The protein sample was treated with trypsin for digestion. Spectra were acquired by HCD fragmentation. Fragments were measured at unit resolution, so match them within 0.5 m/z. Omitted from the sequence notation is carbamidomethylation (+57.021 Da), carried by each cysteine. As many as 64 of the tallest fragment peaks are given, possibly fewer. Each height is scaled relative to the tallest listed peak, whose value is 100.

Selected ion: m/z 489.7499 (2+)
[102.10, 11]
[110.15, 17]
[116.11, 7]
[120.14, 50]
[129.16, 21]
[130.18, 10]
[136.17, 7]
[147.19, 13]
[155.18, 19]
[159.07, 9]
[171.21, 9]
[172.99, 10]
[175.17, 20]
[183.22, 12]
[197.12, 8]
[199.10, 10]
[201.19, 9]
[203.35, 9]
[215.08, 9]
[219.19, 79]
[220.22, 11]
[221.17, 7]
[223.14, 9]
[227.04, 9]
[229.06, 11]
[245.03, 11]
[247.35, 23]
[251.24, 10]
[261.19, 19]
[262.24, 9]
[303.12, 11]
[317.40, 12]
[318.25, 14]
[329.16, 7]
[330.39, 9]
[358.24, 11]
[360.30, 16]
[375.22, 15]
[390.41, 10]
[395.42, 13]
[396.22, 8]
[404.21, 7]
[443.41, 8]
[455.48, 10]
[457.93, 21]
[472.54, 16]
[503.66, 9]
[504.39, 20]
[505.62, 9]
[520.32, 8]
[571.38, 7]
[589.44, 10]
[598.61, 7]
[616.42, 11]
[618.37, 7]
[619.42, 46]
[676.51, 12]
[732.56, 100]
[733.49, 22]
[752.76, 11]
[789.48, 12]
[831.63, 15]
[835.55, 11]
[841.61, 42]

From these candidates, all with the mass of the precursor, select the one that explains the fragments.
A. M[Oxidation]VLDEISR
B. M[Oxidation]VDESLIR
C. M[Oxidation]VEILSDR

Candidate A. Matched b and y ion counts: 9 for A, 5 for B and 4 for C.

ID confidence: high
Marked peaks:
175.17 → y1
375.22 → y3
504.39 → y4
619.42 → y5
732.56 → y6
831.63 → y7
247.35 → b2
360.30 → b3
229.06 → b2-H2O
120.14 → a1
219.19 → a2
733.49 → y6 13C